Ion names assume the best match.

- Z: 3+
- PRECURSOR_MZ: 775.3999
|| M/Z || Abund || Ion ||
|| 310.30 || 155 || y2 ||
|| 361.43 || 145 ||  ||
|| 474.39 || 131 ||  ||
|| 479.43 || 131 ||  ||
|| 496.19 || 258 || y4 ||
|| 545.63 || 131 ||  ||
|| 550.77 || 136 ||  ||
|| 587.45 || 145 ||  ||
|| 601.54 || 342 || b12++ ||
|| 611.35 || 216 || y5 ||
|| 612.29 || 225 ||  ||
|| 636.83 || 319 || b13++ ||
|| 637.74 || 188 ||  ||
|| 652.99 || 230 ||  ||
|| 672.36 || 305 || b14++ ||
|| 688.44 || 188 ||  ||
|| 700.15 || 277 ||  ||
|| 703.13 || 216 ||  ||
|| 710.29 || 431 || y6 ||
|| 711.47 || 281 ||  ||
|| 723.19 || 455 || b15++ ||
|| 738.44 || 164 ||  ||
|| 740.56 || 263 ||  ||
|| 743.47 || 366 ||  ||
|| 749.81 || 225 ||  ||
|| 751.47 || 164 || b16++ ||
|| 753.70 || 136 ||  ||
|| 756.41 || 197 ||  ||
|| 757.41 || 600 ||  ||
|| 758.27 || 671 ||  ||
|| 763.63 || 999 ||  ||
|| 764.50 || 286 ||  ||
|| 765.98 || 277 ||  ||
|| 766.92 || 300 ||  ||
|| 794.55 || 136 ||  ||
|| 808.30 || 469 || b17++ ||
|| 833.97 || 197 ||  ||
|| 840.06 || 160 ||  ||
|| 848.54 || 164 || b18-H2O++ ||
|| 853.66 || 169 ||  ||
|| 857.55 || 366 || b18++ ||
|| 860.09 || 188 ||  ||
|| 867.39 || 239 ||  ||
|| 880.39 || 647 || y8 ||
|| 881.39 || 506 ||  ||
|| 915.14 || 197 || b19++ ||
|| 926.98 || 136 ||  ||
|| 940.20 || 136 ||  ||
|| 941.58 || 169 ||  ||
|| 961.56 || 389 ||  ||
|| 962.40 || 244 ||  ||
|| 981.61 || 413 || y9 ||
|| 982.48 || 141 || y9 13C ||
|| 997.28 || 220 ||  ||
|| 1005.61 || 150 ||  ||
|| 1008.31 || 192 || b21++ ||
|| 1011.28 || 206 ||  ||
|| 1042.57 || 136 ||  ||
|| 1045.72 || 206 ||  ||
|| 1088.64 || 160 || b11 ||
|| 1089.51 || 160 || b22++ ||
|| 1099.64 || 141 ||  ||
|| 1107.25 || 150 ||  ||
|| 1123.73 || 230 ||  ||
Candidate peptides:
  VTIATVDTATDLAATGLVDGEYK - fairly high, 90%
Modified residues: none | Molecular formula: C101H166N24O38 | Intensity explained: 34% | Bond coverage: 11 of 22 | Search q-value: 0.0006 | Measured neutral mass: 2323.178 Da | Residues whose order the peaks leave open: V1-D11, G20-E21

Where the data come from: The study's record names Bathymodiolus thermophilus and Bathymodiolus azoricus. Proteolysis: trypsin. Fragment m/z values are accurate only to about 0.5.